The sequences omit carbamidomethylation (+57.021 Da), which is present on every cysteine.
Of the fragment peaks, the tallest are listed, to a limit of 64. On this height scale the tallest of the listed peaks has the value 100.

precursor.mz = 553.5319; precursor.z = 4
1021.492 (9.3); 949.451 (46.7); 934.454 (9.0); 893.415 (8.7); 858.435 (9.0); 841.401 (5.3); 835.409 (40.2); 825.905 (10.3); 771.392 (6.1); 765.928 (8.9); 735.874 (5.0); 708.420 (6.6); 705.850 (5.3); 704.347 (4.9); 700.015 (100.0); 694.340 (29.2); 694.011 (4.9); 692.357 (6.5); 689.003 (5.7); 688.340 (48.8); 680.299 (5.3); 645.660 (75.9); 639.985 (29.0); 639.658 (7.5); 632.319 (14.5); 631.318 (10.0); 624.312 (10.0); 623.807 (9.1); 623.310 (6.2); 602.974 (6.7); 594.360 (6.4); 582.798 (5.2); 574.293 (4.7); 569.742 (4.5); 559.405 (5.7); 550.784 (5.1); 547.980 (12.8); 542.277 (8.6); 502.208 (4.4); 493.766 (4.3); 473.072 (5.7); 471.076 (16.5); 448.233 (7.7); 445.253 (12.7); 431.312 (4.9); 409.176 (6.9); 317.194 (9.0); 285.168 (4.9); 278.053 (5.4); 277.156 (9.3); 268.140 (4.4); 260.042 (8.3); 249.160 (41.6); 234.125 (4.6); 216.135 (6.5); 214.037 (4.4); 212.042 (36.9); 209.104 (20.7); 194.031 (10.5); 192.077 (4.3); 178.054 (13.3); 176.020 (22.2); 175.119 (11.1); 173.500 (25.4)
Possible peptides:
* IYQRPFGGQSKNFGGEQAAR: 0.99
Chemical formula: C97H147N31O29
Theoretical neutral mass: 2210.0981 Da
Precursor mass error: +0.2 ppm
Matched intensity: 52%
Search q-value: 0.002
Fragment matches: y19+++ at 700.015 | y18+++ at 645.660 | y7 at 688.340 | y9 at 949.451 | a2 at 249.160 | y8 at 835.409 | b17+++ at 632.319 | y4 at 445.253 | y1 at 175.119 | y16++ at 825.905 | y6 at 631.318 | b2 at 277.156 | y3 at 317.194 | int. YQR at 448.233 | y17+++ at 602.974 | int. SK at 216.135 | y11++ at 582.798 | int. QR at 285.168 | y5 at 574.293

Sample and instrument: The proteins had been digested by trypsin. Which fragmentation method? HCD.